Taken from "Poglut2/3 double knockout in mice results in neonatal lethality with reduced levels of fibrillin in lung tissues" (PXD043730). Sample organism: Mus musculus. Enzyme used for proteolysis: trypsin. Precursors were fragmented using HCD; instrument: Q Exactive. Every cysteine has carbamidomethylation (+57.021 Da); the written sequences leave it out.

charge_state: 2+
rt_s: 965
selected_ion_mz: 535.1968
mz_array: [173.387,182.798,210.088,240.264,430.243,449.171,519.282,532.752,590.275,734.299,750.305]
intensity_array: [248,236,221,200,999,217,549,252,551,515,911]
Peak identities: 430.243 y4 | 590.275 y5 +C | 750.305 y6 +C | 449.171 y7^2+ +M(ox)
Proposed sequence: DGM(ox)CCPGTR (prob. 0.99)
Elemental formula: C38H64N14O16S3; Monoisotopic mass: 1068.3787 Da; Precursor error: +0.3 ppm; Protein's organism: Mus musculus; Observed mass: 1068.379 Da; Residues whose order the peaks leave open: D1-G2, P6-R9